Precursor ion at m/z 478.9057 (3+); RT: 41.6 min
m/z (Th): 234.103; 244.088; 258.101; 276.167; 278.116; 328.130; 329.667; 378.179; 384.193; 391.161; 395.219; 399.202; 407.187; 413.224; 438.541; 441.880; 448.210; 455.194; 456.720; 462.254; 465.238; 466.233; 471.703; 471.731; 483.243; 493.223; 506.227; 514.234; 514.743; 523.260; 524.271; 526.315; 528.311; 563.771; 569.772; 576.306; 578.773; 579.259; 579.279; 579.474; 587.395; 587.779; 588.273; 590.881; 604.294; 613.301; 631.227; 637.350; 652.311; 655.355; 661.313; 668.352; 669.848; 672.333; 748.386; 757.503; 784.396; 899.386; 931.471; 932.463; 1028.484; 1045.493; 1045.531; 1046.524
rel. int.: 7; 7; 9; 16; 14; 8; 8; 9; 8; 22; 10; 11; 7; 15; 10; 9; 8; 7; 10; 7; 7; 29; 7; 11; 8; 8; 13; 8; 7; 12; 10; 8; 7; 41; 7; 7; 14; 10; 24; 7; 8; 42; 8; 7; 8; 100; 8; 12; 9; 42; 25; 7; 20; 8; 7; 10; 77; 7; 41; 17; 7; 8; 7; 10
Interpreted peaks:
- 784.396: y(6)
- 587.779: y(9)(2+)
- 655.355: y(5)
- 931.471: y(7)
- 466.233: y(7)(2+)
- 661.313: y(10)(2+)
- 391.161: internal-FEN
- 276.167: y(2)
- 413.224: y(3)
- 578.773: y(9)-H2O(2+)
- 637.350: y(5)-H2O
- 523.260: y(8)(2+)
- 395.219: y(3)-H2O
- 579.259: y(9)-NH3(2+)
- 652.311: y(10)-H2O(2+)
- 526.315: y(4)
- 384.193: y(6)-NH3(2+)
- 1045.493: y(8)
- 514.743: y(8)-NH3(2+)
- 1028.484: y(8)-NH3
Peptide: LFENFEELHTR (confidence 0.99)
Monoisotopic mass: 1433.6939 Da
Intensity explained: 44%
Bond coverage: 9 of 10
Source protein: DUF655 domain-containing protein (NEF87_002939, A0ABY6HVR9)
Taxon: Candidatus Lokiarchaeum
Order not shown by the fragments: T10-R11

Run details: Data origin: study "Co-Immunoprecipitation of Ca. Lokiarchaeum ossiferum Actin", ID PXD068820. The sample originates from Candidatus Lokiarchaeum ossiferum. Mild formaldehyde crosslinking, detergent lysis, anti-Lokiactin or IgG magnetic-bead IP; on-bead LysC/trypsin digestion, C18 StageTips; nanoLC (Aurora C18, 60 min gradient) on timsTOF HT in DDA-PASEF mode; FragPipe label-free quantification. Conditions of this sample: material: formaldehyde-crosslinked cell lysate; treatment: anti-Lokiactin antibody pull-down; extract: immunoprecipitation, on-bead digest. For digestion, trypsin was used. Data were collected on timsTOF HT.